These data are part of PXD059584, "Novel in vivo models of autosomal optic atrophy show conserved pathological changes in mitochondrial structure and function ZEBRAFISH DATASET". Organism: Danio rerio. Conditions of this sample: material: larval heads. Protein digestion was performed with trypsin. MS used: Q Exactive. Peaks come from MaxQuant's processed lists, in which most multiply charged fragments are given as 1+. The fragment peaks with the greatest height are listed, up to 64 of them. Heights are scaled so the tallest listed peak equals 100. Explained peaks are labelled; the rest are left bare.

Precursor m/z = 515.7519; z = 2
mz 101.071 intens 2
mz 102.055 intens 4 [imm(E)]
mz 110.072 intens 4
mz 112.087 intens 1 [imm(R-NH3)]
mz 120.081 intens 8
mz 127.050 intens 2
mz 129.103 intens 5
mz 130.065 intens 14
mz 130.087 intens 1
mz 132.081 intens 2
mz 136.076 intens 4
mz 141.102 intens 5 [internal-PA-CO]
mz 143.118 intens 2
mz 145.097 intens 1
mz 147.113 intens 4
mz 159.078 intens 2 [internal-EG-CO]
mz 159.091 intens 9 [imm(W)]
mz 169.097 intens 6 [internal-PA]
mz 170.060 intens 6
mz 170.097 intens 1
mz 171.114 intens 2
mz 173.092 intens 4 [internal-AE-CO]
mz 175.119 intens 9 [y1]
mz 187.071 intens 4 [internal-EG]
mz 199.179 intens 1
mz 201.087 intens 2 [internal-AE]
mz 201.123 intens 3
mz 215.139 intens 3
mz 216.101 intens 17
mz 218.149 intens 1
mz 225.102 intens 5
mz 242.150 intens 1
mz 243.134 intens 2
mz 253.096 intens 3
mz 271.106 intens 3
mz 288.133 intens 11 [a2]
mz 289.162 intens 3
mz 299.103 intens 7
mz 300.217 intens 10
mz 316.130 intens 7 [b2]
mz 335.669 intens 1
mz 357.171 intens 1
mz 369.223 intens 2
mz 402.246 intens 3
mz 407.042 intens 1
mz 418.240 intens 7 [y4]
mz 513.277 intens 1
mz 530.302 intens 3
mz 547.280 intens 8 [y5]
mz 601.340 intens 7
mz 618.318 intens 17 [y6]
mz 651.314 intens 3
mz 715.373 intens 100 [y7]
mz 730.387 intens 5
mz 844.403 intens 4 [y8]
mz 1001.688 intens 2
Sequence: WEPAEGSVR 0.99
Mods: none
Chemical formula: C45H67N13O15
Intensity explained: 58%
Cleavages seen: 6 of 8
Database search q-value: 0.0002
Species: Danio rerio